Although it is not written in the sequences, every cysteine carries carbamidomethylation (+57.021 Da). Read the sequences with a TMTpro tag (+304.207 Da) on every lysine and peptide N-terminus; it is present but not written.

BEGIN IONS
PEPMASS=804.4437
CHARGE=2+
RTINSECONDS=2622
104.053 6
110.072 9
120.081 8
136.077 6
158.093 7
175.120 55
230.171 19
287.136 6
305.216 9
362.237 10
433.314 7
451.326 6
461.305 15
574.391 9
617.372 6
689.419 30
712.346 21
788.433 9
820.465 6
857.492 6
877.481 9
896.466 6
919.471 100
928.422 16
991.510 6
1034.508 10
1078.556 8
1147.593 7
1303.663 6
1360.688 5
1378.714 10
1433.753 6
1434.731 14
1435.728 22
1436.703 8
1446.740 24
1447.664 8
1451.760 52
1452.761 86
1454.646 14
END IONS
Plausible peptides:
  GVIDMGNSLIER, probability 99%
Elemental formula: C62[13C]7H119N17[15N]2O22S
Error: +3.4 ppm
Matched intensity: 48%
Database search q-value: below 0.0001
Precursor neutral mass: 1606.873 Da
Matched peaks: 104.053 [imm(M)], 158.093 [y1-NH3+], 175.120 [y1+], 287.136 [y2-NH3+], 305.216 [cleaved tag], 362.237 [b1+], 433.314 [a2+], 461.305 [b2+], 574.391 [b3+], 617.372 [y5+], 689.419 [b4+], 788.433 [y7+], 820.465 [b5+], 877.481 [b6+], 919.471 [y8+], 991.510 [b7+], 1034.508 [y9+], 1078.556 [b8+], 1147.593 [y10+], 1433.753 [b11+]

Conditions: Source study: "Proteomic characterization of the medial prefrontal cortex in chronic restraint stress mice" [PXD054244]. Sample origin: Mus musculus. The protein sample was treated with trypsin for digestion. Mass spectrometer: Orbitrap Fusion Lumos.